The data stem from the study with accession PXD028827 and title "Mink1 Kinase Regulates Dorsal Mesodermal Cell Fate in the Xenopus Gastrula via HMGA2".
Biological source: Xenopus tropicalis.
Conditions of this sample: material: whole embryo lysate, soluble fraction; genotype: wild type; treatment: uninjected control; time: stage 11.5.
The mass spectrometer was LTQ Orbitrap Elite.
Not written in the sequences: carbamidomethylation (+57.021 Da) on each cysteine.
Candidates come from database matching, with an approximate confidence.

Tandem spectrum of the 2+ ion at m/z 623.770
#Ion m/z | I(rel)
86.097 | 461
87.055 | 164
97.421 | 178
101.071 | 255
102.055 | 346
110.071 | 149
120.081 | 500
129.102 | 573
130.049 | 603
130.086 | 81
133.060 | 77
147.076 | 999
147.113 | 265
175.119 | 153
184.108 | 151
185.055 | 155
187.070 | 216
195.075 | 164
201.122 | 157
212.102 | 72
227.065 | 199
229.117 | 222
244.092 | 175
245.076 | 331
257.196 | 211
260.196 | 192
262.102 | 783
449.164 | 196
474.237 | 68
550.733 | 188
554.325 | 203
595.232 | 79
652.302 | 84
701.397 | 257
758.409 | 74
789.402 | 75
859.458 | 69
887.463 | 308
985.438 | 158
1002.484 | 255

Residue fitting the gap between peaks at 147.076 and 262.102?
It works out to 115.026, which fits aspartate (D) (residue mass 115.027).

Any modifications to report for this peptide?
Yes, the following: phosphorylation on S3.

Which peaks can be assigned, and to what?
86.097 imm(L/I), 101.071 imm(Q), 102.055 imm(E), 120.081 imm(F), 130.049 y1-NH3, 147.076 y1, 187.070 GE internal, 201.122 DI-CO internal, 229.117 DI internal, 244.092 y2-H2O, 245.076 y2-NH3, 257.196 b2, 262.102 y2, 449.164 FGED internal, 550.733 b9^2+, 554.325 b5-H3PO4, 595.232 y5, 652.302 b5, 701.397 b6-H3PO4, 758.409 b7-H3PO4, 887.463 b8-H3PO4, 985.438 b8, 1002.484 b9-H3PO4

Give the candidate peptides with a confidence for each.
KKS(+79.97)DIFGEDQ - 99%

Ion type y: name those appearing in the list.
y1, y2 and y5.

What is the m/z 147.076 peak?
What appears at m/z 147.076 is y1, namely the last residue (Q), charge 1+.

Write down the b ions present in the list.
b2, b5, b8 and b9.